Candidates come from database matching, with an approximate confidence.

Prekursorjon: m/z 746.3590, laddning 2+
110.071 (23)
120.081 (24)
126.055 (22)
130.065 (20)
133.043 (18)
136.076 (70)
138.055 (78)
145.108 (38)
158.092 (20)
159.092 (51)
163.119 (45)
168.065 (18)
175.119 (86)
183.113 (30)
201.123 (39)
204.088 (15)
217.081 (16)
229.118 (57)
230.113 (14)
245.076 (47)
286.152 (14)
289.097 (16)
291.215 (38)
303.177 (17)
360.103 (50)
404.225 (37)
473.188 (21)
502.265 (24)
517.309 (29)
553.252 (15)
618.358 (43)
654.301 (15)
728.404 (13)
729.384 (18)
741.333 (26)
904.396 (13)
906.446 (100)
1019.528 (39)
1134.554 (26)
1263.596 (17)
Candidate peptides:
  LDEDLC[Carbamidomethyl]QTLTQR: 99%
Modifications: carbamidomethylation on C6
Elemental formula: C60H102N18O24S
Calculated monoisotopic mass: 1490.7035 Da
Precursor error: -0.0 ppm
Bond coverage: 9 of 11
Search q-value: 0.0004
Protein match: Speriolin (Spatc1, Q148B6)
Protein's organism: Mus musculus
Observed mass: 1490.703 Da
Fragment annotation: immonium C(cam) at 133.04; y1-NH3 at 158.09; y1 at 175.12; a2 at 201.12; internal DE-CO at 217.08; b2 at 229.12; internal QT at 230.11; internal DE at 245.08; y2-NH3 at 286.15; internal C[Carbamidomethyl]Q at 289.10; y2 at 303.18; internal DED at 360.10; y3 at 404.23; b4 at 473.19; y4 at 517.31; y5 at 618.36; y6-H2O at 728.40; y6-NH3 at 729.38; y7 at 906.45; y8 at 1019.53; y9 at 1134.55; y10 at 1263.60

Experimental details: Sample source (organism): Mus musculus. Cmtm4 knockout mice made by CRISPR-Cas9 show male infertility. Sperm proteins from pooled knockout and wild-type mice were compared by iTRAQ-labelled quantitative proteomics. The sample: material: sperm; itraq mix: Cmtm4 knockout and wild type. Peptides were generated by digestion with trypsin. The experiment used Q Exactive as its mass spectrometer.